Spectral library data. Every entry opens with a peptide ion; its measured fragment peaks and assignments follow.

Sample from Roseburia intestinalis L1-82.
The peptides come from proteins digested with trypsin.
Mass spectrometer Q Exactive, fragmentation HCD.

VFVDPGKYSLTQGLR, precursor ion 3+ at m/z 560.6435
120.081;941 = imm F, 129.102;375, 136.076;99 = imm Y, 155.081;51 = internal PG, 169.097;35, 175.119;146 = y1, 185.092;36 = internal DP-CO, 186.124;207 = internal GK, 187.108;40 = internal VD-CO, 187.144;32 = internal LT-CO,
197.128;35 = internal LT-H2O, 213.087;50 = internal DP, 215.103;41 = internal VD, 215.139;44 = internal LT, 219.149;999 = a2, 247.144;504 = b2, 270.108;28 = internal DPG, 283.176;312 = internal PGK, 322.187;28, 345.224;102 = y3,
362.170;62 = internal FVD, 398.203;37 = internal DPGK, 428.229;58, 446.239;145 = internal PGKY, 473.283;81 = y4, 533.271;33 = internal PGKYS, 533.306;105 = y9^2+, 574.330;237 = y5, 601.337;82 = y11-H2O^2+, 610.343;861 = y11^2+,
646.357;29 = internal PGKYSL, 667.856;62 = y12^2+, 687.414;110 = y6, 717.390;41 = y13^2+, 774.446;387 = y7, 790.925;41 = y14^2+, 937.509;550 = y8, 1065.605;49 = y9, 1122.625;117 = y10, 1219.679;69 = y11
Match confidence: 99%

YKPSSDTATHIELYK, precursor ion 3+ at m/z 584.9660
129.102;999 = y1-H2O, 130.086;56 = y1-NH3, 136.076;167 = imm Y, 147.044;18, 147.113;96 = y1, 157.097;70 = internal PS-CO, 167.081;21 = internal PS-H2O, 185.092;72 = internal PS, 243.134;17 = internal IE, 247.144;64,
254.113;30, 275.139;54 = b2-NH3, 292.165;114 = b2, 310.175;87 = y2, 344.182;17, 387.151;85 = internal PSSD, 423.260;33 = y3, 470.188;19, 487.914;19 = y13^3+, 520.239;52,
538.295;19 = y9^2+, 552.303;38 = y4, 559.238;17 = internal PSSDTA, 576.779;29, 639.321;31 = y11^2+, 665.387;45 = y5, 682.838;53 = y12^2+, 722.358;32 = b13^2+, 731.364;149 = y13^2+, 797.339;26,
802.444;41 = y6, 903.493;39 = y7, 910.433;24, 974.526;33 = y8, 1039.473;34, 1075.580;36 = y9, 1152.552;36, 1190.600;28 = y10, 1277.637;51 = y11, 1364.666;48 = y12
Match confidence: 99%

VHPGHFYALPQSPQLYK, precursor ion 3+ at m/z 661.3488
147.113;225 = y1, 166.061;431, 171.149;131, 173.128;125, 175.119;132, 199.144;149, 209.139;234 = a2, 215.139;791, 220.108;427, 226.118;400 = internal PQ,
237.134;999 = b2, 243.134;598, 272.171;131, 292.140;205 = internal HPG, 310.175;131 = y2, 313.150;216 = internal PQS, 338.171;171 = b6^2+, 339.202;124 = internal LPQ, 405.708;145, 419.703;335 = b7^2+,
435.234;210, 436.221;133, 439.208;164 = internal PGHF, 445.717;351, 455.221;446 = b8^2+, 480.761;307 = y8^2+, 528.268;190 = b5, 602.271;152 = internal PGHFY, 648.371;339 = y5, 651.347;161 = internal PQSPQL,
673.308;523 = internal PGHFYA, 675.337;137 = b6, 735.402;365 = y6, 786.393;228, 863.459;128 = y7, 890.428;536, 909.435;301 = b8, 960.514;996 = y8, 977.457;215, 1078.506;413
Match confidence: 99%

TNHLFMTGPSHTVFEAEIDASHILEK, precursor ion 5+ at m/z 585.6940
201.087;372 = internal EA, 201.123;261 = internal TV, 215.139;332, 229.118;186 = internal ID, 244.129;215, 249.123;157 = internal FE-CO, 251.150;282 = internal HL, 258.144;233 = y2-H2O, 276.155;225 = y2, 277.118;293 = internal FE,
293.161;322, 334.679;276, 335.146;154 = b3-H2O, 353.156;845 = b3, 389.238;268 = y3, 399.229;207 = y7^2+, 411.162;210 = internal DASH, 456.743;415 = y8^2+, 466.241;627 = b4, 502.323;201 = y4,
504.255;154, 513.285;328 = y9^2+, 524.245;271, 568.799;162 = y10-H2O^2+, 613.309;741 = b5, 631.341;453, 637.330;217, 639.381;279 = y5, 662.310;595, 726.412;299 = y6,
744.349;172 = b6, 766.373;198, 771.419;270, 775.393;268, 797.450;349 = y7, 870.486;354, 912.478;999 = y8, 983.569;164, 1025.562;398 = y9, 1154.604;156 = y10
Match confidence: 99%

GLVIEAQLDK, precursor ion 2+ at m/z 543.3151
84.045;108 = imm E-H2O, 84.081;308 = imm K-NH3, 86.097;999 = imm L/I, 87.056;60, 88.040;39 = imm D, 88.076;87, 101.071;87 = imm Q, 102.055;76 = imm E, 110.071;131, 120.081;253,
129.102;342 = y1-H2O, 130.086;82 = y1-NH3, 136.075;170, 143.118;531 = a2, 147.113;179 = y1, 171.112;377 = b2, 171.149;129, 175.119;57, 185.165;276 = internal LV-CO, 199.144;39,
199.180;82, 200.102;62 = internal AQ, 213.159;73 = internal LV, 215.139;42 = internal IE-CO, 225.159;104, 235.144;41, 243.133;92 = internal IE, 260.196;47, 262.139;78 = y2, 270.181;222 = b3,
311.135;52 = internal EAQ-H2O, 329.145;57 = internal EAQ, 375.223;96 = y3, 442.230;42 = internal IEAQ, 503.282;46 = y4, 574.319;162 = y5, 685.347;41 = y6-H2O, 703.360;280 = y6, 816.444;313 = y7, 915.514;77 = y8
Match confidence: 99%